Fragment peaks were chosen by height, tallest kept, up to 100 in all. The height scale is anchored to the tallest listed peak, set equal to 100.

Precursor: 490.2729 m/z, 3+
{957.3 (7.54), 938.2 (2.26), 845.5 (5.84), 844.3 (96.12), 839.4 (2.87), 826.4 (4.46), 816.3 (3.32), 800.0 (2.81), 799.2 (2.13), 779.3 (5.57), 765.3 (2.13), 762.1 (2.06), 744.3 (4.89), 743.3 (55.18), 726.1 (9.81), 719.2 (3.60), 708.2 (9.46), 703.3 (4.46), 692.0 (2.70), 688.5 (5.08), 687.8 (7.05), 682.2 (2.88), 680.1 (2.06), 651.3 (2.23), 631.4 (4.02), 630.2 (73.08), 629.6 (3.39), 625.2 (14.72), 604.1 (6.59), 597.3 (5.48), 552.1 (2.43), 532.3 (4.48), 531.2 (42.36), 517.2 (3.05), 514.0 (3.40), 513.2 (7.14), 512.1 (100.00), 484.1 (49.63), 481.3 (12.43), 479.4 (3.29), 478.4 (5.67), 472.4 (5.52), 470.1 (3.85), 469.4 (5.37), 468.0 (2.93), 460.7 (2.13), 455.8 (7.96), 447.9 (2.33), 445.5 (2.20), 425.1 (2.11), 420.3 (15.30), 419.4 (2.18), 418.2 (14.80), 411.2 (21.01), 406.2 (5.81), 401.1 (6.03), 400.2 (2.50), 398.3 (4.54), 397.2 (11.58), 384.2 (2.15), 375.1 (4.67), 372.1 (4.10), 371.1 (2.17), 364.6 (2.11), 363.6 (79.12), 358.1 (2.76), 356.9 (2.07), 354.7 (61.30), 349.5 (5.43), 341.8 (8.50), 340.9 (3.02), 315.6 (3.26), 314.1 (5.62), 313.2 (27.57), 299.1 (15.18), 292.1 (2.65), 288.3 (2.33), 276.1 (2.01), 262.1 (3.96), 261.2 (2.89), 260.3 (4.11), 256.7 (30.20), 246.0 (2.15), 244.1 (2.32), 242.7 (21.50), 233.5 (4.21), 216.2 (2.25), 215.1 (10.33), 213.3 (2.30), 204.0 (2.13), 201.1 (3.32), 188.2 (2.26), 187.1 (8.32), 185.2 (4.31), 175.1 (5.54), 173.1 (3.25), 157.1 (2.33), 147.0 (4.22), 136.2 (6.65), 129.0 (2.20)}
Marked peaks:
  418.2 y3 +NER
  531.2 y4 +L
  630.2 y5 +V
  743.3 y6 +I
  372.1 y6(2+)
  844.3 y7 +T
  375.1 b3 +RMS
  512.1 b4 +H
  256.7 b4(2+)
  625.2 b5 +I
  313.2 b5(2+)
  726.1 b6 +T
  363.6 b6(2+)
  242.7 b6(3+)
  839.4 b7 +I
  420.3 b7(2+)
  708.2 b6-18
  354.7 b6-18(2+)
  411.2 b7-18(2+)
  532.3 y4 isotope
  631.4 y5 isotope
  744.3 y6 isotope
  845.5 y7 isotope
Assignment: RMSHITIVLNER, secure
Modified residues: none
Formula: C62H109N21O18S
Monoisotopic mass: 1467.7980 Da
Explained intensity: 65%
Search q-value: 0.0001
Precursor neutral mass: 1467.797 Da
Residues whose order the peaks leave open: R1-S3, N10-R12

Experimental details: The proteins were cleaved with trypsin. Mass spectrometer: Orbitrap Fusion Lumos. Fragmentation method: HCD. Fragments were measured at unit resolution, so match them within 0.5 m/z.